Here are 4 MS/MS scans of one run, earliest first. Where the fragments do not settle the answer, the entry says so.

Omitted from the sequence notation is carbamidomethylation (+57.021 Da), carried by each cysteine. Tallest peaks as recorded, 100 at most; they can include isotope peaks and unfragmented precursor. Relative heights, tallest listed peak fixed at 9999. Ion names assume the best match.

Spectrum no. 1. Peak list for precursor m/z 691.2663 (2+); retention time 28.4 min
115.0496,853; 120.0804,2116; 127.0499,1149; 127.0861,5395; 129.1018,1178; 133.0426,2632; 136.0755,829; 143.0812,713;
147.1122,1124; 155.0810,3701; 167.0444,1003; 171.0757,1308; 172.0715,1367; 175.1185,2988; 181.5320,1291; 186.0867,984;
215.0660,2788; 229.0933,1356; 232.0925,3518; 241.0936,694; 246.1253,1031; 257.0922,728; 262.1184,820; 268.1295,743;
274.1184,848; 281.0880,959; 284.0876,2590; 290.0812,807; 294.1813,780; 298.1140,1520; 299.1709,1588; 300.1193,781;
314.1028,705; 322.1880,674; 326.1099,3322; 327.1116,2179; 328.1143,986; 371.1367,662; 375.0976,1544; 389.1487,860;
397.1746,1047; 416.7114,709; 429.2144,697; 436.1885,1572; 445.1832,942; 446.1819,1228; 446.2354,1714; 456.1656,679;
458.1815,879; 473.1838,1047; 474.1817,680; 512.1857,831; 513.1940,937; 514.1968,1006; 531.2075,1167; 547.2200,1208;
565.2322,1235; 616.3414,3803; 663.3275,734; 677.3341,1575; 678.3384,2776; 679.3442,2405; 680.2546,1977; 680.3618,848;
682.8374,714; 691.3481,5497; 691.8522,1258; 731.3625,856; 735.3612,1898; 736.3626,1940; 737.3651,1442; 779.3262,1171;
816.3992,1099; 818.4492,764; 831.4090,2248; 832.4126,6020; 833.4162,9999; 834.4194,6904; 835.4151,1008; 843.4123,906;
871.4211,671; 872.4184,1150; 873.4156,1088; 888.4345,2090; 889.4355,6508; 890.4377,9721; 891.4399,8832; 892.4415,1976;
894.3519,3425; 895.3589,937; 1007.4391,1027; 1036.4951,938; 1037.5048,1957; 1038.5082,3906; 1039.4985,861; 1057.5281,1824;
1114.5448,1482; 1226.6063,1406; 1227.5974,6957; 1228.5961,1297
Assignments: 129.1018 [y_1-H2O] | 133.0426 [immonium C(cam)] | 147.1122 [y_1] | 215.0660 [b_2] | 375.0976 [b_3] | 436.1885 [y_3] | 547.2200 [y_4-H2O] | 565.2322 [y_4] | 680.2546 [y_5] | 779.3262 [y_6] | 894.3519 [y_7] | 895.3589 [y_7 isotope] | 1007.4391 [y_8]
Suggested sequence: (fo)-GECIDVDECEK, doubtful, 35%

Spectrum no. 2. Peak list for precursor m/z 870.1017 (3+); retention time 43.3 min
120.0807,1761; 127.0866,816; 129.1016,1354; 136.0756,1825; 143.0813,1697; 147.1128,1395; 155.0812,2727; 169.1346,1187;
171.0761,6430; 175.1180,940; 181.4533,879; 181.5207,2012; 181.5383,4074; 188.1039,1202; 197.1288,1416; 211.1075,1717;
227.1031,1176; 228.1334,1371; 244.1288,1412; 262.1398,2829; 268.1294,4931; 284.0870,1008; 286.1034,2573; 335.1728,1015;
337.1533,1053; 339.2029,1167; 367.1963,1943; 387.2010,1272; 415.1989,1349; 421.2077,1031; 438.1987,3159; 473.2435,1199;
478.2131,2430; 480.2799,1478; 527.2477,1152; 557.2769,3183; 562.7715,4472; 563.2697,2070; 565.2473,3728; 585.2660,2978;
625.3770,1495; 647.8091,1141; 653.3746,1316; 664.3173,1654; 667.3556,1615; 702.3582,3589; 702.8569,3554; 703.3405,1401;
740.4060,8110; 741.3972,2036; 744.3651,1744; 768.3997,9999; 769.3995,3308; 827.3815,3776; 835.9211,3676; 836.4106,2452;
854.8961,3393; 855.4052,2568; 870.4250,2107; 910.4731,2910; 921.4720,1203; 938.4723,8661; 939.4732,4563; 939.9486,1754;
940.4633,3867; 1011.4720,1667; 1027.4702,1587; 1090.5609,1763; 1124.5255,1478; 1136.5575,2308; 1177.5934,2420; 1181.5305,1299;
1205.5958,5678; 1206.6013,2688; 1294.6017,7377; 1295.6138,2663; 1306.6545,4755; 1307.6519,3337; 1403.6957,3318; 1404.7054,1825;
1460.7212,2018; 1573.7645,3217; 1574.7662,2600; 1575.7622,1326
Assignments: 129.1016 [y_1-H2O] | 136.0756 [immonium Y] | 147.1128 [y_1] | 244.1288 [a_3] | 262.1398 [y_2] | 268.1294 [int. P(ox)GP] | 367.1963 [int. P(ox)GPV] | 438.1987 [int. P(ox)GPP(ox)G] | 478.2131 [y_4] | 480.2799 [int. P(ox)GPVI] | 565.2473 [y_5] | 664.3173 [y_6] | 702.3582 [y_13++] | 702.8569 [y_13++ isotope] | 740.4060 [a_8] | 768.3997 [b_8] | 769.3995 [b_8 isotope] | 827.3815 [y_7] | 835.9211 [y_16++] | 910.4731 [a_10] | 938.4723 [b_10] | 939.4732 [b_10 isotope] | 940.4633 [y_8] | 1177.5934 [a_13] | 1205.5958 [b_13] | 1206.6013 [b_13 isotope] | 1306.6545 [y_12] | 1307.6519 [y_12 isotope] | 1403.6957 [y_13] | 1404.7054 [y_13 isotope] | 1460.7212 [y_14] | 1573.7645 [y_15] | 1574.7662 [y_15 isotope] | 1575.7622 [y_15 2nd isotope]
Suggested sequence: DGVGRP(ox)GLP(ox)GPP(ox)GPP(ox)GPVIYVSSEDK, tentative, 60%

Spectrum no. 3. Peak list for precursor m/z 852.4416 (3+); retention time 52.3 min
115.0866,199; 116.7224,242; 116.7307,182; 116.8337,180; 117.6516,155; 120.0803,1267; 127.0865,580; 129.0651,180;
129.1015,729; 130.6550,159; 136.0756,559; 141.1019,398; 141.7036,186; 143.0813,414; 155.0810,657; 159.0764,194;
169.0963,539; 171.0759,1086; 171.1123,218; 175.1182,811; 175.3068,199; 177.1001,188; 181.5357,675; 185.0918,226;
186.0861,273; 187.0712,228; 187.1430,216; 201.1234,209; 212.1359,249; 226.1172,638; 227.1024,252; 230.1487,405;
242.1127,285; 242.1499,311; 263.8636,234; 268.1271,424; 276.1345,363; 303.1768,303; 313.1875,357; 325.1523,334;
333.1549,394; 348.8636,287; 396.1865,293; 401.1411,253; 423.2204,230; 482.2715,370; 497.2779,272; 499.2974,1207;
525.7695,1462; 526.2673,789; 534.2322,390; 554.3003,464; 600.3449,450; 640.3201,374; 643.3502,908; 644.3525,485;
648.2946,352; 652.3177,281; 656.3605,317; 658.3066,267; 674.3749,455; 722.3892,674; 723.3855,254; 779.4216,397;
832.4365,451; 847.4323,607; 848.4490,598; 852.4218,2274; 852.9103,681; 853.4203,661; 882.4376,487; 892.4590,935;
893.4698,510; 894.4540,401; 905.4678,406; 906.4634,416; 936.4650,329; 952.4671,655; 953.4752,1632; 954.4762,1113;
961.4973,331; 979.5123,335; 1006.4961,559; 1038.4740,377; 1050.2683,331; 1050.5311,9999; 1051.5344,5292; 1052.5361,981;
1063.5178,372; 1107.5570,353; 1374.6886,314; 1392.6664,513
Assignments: 120.0803 [immonium F] | 141.1019 [int. PA-CO] | 159.0764 [int. TG] | 169.0963 [int. PA] | 175.1182 [y_1] | 186.0861 [int. AN] | 187.0712 [int. DA] | 212.1359 [b_2-H2O] | 230.1487 [b_2] | 276.1345 [int. FQ] | 303.1768 [y_2] | 313.1875 [b_3-H2O] | 333.1549 [int. GFQ] | 482.2715 [y_4-NH3] | 499.2974 [y_4] | 525.7695 [y_10++] | 526.2673 [y_10++ isotope] | 600.3449 [y_5] | 656.3605 [b_6-H2O] | 674.3749 [b_6] | 832.4365 [b_8] | 882.4376 [y_8] | 894.4540 [b_17++] | 953.4752 [y_9] | 954.4762 [y_9 isotope] | 961.4973 [b_9-H2O] | 979.5123 [b_9] | 1050.5311 [y_10] | 1051.5344 [y_10 isotope] | 1052.5361 [y_10 2nd isotope] | 1107.5570 [b_10] | 1374.6886 [b_13-H2O]
Suggested sequence: TKTETITGFQVDAIPANGQ(-nh3)TPVQR, tentative, 45%; or TKTETITGFQVDAIPAN(-nh3)GQTPVQR, doubtful, 30%
Positional isomers that this scan does not fully resolve.

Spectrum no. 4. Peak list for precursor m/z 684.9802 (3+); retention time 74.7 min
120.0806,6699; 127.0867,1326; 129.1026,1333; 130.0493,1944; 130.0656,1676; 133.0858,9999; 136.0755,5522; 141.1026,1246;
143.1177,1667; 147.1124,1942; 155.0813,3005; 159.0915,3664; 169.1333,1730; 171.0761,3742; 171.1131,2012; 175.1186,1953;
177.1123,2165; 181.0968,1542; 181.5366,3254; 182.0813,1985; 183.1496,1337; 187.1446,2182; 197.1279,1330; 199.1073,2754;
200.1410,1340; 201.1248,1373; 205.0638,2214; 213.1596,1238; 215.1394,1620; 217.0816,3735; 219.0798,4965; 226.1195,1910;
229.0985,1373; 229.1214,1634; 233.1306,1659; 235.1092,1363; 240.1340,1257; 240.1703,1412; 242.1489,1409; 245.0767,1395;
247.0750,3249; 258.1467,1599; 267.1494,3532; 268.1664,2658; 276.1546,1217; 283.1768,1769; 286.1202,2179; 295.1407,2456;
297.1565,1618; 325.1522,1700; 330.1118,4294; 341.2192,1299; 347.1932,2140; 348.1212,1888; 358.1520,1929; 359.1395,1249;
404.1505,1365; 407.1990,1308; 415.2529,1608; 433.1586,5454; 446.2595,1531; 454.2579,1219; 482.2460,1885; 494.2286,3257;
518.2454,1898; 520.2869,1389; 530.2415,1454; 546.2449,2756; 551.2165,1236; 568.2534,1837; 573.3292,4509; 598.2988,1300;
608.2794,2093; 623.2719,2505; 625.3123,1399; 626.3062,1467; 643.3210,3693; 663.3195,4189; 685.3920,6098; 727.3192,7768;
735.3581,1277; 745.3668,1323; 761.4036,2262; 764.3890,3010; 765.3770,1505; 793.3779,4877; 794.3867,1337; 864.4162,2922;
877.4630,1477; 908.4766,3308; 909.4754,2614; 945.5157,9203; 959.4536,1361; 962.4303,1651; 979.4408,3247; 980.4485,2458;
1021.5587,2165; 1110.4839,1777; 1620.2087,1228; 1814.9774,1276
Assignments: 129.1026 [y_1-H2O] | 147.1124 [y_1] | 159.0915 [immonium W] | 217.0816 [b_2] | 258.1467 [y_2-H2O] | 276.1546 [y_2] | 407.1990 [y_3] | 494.2286 [y_4] | 623.2719 [y_5] | 793.3779 [y_7] | 794.3867 [y_7 isotope] | 864.4162 [y_8] | 979.4408 [y_9] | 980.4485 [y_9 isotope] | 1110.4839 [y_10]
Suggested sequence: TDLPTWSAAMDAGLESMQ(deam)K, fairly confident, 90%
Taxon: Mus musculus

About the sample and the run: Species: Mus musculus. Conditions of this sample: material: liver extracellular matrix scaffold; genotype: wild type (Mfap2+/+ littermate); treatment: carbon tetrachloride (CCl4) injection; time: 8 weeks of CCl4; extract: decellularized insoluble matrix, in-solution digest. The digesting enzyme was trypsin. Recorded with HCD fragmentation (instrument: LTQ Orbitrap Elite).